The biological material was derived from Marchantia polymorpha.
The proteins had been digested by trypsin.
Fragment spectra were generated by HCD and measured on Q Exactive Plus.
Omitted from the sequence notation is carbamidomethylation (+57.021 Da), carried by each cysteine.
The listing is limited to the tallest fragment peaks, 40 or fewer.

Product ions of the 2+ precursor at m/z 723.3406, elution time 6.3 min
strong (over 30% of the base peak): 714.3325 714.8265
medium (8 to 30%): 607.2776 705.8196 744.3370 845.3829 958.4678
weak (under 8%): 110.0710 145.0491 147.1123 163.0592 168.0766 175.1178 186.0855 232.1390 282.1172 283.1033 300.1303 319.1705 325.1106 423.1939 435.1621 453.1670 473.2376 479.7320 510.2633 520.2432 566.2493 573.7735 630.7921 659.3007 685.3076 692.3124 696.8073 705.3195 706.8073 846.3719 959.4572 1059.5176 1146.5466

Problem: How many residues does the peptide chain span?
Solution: The peptide is 14 residues long.

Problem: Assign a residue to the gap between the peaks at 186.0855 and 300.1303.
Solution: gap=114.0448; residue=asparagine (N); residue mass=114.0429

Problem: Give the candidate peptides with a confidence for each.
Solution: QGNSTLTHSNSSGR [secure, 99%]

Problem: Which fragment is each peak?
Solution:
175.1178: y1
232.1390: y2
319.1705: y3
520.2432: y5
607.2776: y6
744.3370: y7
845.3829: y8
423.1939: y8++
958.4678: y9
479.7320: y9++
1059.5176: y10
1146.5466: y11
573.7735: y11++
630.7921: y12++
659.3007: y13++
186.0855: b2
300.1303: b3
168.0766: b2-H2O
282.1172: b3-H2O
283.1033: b3-NH3
685.3076: b7-NH3
714.3325: precursor-H2O++
714.8265: precursor-NH3++
110.0710: immonium H

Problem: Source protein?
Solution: Fe2OG dioxygenase domain-containing protein (Mp_1g16590, A0AAF6AQW4), residues 573 to 586 (shared; other genes: 1).

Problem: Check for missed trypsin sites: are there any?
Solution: No missed cleavages.

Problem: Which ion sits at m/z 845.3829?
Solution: The peak at m/z 845.3829 is assigned to y8, which represents the last 8 residues (THSNSSGR), charge 1+.

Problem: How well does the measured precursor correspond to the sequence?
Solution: Error +0.8 ppm vs. calculated m/z 723.3400.